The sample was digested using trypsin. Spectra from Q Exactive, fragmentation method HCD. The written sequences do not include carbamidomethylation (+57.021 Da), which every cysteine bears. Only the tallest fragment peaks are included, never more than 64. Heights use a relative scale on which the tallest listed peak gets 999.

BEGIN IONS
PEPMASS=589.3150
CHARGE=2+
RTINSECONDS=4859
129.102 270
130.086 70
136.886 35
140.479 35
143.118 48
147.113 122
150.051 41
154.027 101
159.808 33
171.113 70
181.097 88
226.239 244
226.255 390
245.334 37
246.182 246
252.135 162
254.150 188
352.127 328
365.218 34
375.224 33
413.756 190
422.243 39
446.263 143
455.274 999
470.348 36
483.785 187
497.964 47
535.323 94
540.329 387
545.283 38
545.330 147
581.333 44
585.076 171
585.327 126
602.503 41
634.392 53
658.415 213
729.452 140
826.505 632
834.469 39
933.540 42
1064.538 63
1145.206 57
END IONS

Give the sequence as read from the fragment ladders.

For the precursor at m/z 589.3150 in charge state 2+, the neutral mass is 1176.615 Da.

Reading from the C-terminal end, the y series starts at water plus a proton (19.018):
y1 147.113: +128.095 = K
y2 246.182: +99.069 = V
y3 375.224: +129.042 = E
y4 446.263: +71.039 = A
y5 545.330: +99.067 = V
y6 658.415: +113.085 = L/I
y7 729.452: +71.037 = A
y8 826.505: +97.053 = P
y ion 1064.538: +238.033 = a gap that this step does not resolve
Remainder from the last y ion to MH+: 113.08 = L/I

For the b series, read from the N-terminus and start from a proton (1.007):
b2 171.113: +170.106 = tentatively A + V, or G + L/I, order unknown
b3 352.127: +181.014 = T(+79.97)

From b 171.113, y 1064.538 and the neutral mass: 57.02 = G

Result: LGT(ph)PALVAEVK, 1176.616 Da (calculated). The steps do not tell L from I, so the letters chosen there are not shown by the ladders.

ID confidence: 0.99
Interpreted peaks: 129.10 -> y1-H2O, 130.09 -> y1-NH3, 143.12 -> a2, 147.11 -> y1, 171.11 -> b2, 246.18 -> y2, 254.15 -> b3-H3PO4, 352.13 -> b3, 375.22 -> y3, 413.76 -> y8++, 422.24 -> b5-H3PO4, 446.26 -> y4, 455.27 -> y9-H3PO4++, 483.79 -> y10-H3PO4++, 535.32 -> b6-H3PO4, 540.33 -> p-H3PO4++, 545.33 -> y5, 581.33 -> internal-PALVAE, 634.39 -> b7-H3PO4, 658.42 -> y6, 729.45 -> y7, 826.51 -> y8, 834.47 -> b9-H3PO4, 933.54 -> b10-H3PO4, 1064.54 -> y10